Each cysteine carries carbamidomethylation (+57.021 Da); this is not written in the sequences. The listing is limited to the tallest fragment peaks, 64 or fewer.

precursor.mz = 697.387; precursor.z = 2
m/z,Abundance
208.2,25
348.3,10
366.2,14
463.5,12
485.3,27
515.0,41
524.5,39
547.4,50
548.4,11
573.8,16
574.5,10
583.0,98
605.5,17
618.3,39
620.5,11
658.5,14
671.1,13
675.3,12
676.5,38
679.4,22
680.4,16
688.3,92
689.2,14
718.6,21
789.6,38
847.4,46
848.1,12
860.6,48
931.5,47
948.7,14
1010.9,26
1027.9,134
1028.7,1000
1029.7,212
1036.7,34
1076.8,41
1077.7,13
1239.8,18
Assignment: SAAK(+8)PAALETQYK(+8) (prob. 0.99)
Mods: a heavy SILAC label on K4 and a heavy SILAC label on K13 | Intensity explained: 75% | Bonds covered: 9 of 12 | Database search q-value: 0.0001 | Measured neutral mass: 1392.759 Da
Annotated peaks: 348.3 b4-H2O, 515.0 y9(2+), 547.4 y4, 548.4 y4 iso1, 583.0 y10(2+), 605.5 b7, 676.5 y5, 688.3 p-H2O(2+), 718.6 b8, 789.6 y6, 860.6 y7, 948.7 b10, 1028.7 y9, 1029.7 y9 iso1, 1076.8 b11, 1077.7 b11 iso1, 1239.8 b12

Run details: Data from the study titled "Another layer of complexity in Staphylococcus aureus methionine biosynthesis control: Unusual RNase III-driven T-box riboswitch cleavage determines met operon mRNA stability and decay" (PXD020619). The sample comes from Staphylococcus aureus subsp. aureus str. Newman. Enzyme: trypsin. The fragments were produced by CID. Expect fragment mass errors of up to 0.5 m/z.